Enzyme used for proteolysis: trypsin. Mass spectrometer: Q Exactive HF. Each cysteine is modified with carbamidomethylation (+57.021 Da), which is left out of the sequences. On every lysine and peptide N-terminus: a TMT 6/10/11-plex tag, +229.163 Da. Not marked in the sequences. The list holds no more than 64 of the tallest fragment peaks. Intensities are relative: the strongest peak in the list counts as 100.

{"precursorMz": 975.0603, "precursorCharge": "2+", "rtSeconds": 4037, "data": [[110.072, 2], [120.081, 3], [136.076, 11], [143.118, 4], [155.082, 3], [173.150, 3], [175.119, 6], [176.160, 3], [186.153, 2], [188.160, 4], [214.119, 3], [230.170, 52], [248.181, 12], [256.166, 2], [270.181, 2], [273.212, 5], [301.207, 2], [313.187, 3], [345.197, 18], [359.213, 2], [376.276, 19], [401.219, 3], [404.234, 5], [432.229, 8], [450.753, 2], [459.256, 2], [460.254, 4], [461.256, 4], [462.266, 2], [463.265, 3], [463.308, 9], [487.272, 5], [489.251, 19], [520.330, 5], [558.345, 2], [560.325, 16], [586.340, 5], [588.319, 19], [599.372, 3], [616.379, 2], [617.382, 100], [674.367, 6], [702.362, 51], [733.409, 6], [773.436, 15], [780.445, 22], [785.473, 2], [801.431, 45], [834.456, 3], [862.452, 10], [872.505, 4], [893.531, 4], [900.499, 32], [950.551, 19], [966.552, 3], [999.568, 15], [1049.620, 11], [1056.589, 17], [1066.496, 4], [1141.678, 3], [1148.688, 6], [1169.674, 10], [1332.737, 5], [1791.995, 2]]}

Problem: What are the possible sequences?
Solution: DSGVNVVVGLYPGSK (prob. 99%)

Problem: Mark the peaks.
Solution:
mz,ion
376.276,y1
463.308,y2
520.330,y3
617.382,y4
780.445,y5
893.531,y6
950.551,y7
1049.620,y8
1148.688,y9
345.197,b1
432.229,b2
489.251,b3
588.319,b4
702.362,b5
801.431,b6
900.499,b7
999.568,b8
1056.589,b9
1169.674,b10
1332.737,b11
599.372,y4-18
404.234,a2
461.256,a3
560.325,a4
674.367,a5
773.436,a6
872.505,a7
1141.678,a10
966.552,precursor-17^2
155.082,int. PG
214.119,int. VN
256.166,int. VVG
270.181,int. VGL
313.187,int. VNV
136.076,immonium Y
230.170,whole tag

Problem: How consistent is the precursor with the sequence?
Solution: Theoretical m/z = 975.0590, thus error = +1.3 ppm.